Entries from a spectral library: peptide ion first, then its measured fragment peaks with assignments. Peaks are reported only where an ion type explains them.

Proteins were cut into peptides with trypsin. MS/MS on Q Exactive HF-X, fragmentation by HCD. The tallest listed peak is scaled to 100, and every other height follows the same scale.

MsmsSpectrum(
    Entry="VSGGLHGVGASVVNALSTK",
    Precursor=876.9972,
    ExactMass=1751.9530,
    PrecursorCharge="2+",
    mass_to_charge=[707.3909, 1046.6005, 551.3016, 1202.6943, 670.3809, 335.1970, 867.9899, 608.3214, 226.1220, 147.1150, 653.3570, 248.1637, 523.3066, 633.3652, 783.9448, 129.1042, 1120.6226, 110.0732, 1418.7993, 827.4601, 1339.7513, 519.3218, 1305.7163],
    RelativeIntensity=[100, 94, 85, 84, 83, 75, 74, 57, 52, 44, 40, 39, 36, 32, 32, 29, 25, 24, 23, 23, 22, 22, 21],
    label=["b8", "y11", "b6", "y13", "y14^2+", "y3", "precursor-H2O^2+", "b7", "b3-H2O", "y1", "b15^2+", "y2", "a6", "y6", "y17^2+", "y1-H2O", "b13", "Imm-H", "b16", "y18^2+", "y14", "y5", "b15"]
)
P(correct): 0.99